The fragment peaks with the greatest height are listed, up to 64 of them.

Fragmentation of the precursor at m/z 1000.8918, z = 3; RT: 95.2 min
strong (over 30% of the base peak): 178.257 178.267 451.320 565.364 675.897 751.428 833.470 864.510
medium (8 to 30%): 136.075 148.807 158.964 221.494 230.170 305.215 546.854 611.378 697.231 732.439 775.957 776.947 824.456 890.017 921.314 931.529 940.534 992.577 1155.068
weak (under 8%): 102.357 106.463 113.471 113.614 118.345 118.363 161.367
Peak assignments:
y(1) 451.320
y(3) 565.364
y(5) 751.428
y(6) 864.510
y(7) 992.577
b(4)^2+ 546.854
b(5)^2+ 611.378
b(6)^2+ 675.897
b(7)^2+ 732.439
b(8)^2+ 775.957
b(9)^2+ 833.470
b(10)^2+ 890.017
b(11)^2+ 940.534
b(9)-H2O^2+ 824.456
b(11)-H2O^2+ 931.529
cleaved tag 305.215
Best match: [TMTpro]-K[TMTpro]NLQEEISDLTEQLGEGGK[TMTpro] [very high]
Elemental formula: C111[13C]21H221N27[15N]6O44
Calculated mass: 2999.6597 Da
Explained intensity: 60%
From protein: Myosin-6 (Myh6, Q02566)
Protein positions: 1505-1523
Precursor neutral mass: 2999.654 Da
Order not shown by the fragments: K1-Q4, G15-E16

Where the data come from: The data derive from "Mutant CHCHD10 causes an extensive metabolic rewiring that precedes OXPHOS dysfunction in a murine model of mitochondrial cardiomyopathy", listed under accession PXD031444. The biological source of the sample is Mus musculus. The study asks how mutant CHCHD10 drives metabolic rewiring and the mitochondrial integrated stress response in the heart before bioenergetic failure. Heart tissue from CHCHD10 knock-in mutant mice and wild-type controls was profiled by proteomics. The sample: material: heart. The digestion used trypsin. Fragmentation by HCD; spectra measured on Orbitrap Fusion Lumos.